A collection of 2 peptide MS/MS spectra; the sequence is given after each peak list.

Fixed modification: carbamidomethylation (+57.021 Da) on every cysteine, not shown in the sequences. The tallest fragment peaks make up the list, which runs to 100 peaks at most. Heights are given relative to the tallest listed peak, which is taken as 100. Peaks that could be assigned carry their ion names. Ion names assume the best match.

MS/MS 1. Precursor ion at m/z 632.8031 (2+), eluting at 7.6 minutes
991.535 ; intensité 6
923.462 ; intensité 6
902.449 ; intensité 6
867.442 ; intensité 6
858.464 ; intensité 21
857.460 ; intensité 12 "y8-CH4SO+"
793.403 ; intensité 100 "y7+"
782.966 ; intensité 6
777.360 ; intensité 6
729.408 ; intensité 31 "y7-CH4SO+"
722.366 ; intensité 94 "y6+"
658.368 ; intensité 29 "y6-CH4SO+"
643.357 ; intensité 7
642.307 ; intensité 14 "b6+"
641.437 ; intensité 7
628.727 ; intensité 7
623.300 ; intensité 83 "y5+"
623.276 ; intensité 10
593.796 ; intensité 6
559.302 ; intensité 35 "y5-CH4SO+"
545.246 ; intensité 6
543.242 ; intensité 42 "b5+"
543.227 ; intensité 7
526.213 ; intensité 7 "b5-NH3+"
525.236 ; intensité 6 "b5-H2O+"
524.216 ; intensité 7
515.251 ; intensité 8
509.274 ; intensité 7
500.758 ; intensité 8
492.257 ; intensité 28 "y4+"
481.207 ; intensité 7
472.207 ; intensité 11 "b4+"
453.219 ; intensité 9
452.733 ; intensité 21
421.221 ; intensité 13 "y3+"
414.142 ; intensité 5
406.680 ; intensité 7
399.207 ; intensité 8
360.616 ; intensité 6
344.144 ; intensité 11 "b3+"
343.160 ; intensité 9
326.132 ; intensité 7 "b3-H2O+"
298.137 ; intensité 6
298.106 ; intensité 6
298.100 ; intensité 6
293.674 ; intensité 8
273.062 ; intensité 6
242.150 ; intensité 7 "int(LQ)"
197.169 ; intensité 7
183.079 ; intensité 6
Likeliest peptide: DDLQAVMAM(ox)VR (confidence 99%)
Calculated mass: 1263.5951 Da | Error: -2.8 ppm | Backbone bonds with an ion: 6 of 10 | Precursor neutral mass: 1263.592 Da

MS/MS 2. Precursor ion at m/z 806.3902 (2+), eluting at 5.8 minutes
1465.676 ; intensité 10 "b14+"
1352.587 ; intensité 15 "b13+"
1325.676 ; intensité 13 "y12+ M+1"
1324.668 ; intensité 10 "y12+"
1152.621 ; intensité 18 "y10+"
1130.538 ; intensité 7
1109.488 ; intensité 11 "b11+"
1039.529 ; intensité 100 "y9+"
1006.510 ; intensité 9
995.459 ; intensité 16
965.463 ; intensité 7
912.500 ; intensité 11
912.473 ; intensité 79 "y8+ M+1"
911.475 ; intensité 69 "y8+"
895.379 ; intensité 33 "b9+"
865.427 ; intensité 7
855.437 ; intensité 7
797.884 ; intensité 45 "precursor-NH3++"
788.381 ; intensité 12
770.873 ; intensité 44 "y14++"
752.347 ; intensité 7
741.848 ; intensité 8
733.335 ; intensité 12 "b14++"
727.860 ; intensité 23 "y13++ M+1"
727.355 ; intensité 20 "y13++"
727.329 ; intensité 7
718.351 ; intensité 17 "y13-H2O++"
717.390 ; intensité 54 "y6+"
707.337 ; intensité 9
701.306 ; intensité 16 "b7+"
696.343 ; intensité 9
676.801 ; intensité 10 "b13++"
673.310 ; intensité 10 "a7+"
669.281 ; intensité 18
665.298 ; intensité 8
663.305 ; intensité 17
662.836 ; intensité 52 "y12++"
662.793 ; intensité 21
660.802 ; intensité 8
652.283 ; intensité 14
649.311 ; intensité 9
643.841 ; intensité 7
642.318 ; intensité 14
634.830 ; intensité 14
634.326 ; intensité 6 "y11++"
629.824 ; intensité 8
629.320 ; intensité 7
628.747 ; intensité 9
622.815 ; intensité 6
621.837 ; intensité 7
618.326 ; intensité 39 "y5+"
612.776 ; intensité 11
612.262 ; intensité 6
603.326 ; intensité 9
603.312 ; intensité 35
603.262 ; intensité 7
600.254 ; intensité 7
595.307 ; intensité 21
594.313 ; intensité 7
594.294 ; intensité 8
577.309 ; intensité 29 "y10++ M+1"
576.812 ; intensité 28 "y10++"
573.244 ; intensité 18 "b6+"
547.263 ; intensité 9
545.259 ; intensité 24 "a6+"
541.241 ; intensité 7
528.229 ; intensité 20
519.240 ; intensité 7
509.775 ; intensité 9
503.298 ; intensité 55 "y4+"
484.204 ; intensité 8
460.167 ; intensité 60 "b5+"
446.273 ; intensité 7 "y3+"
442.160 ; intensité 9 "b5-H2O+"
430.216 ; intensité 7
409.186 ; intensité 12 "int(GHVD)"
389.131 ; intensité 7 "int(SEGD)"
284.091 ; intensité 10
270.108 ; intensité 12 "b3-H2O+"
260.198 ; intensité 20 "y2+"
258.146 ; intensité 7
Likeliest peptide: ASEGDIQGHVDGWIK (confidence 99%)
Calculated mass: 1610.7689 Da | Error: -1.9 ppm | Backbone bonds with an ion: 13 of 14 | Precursor neutral mass: 1610.766 Da

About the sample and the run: The proteins had been digested by trypsin. Analysis was carried out on Bruker Daltonics timsTOF series.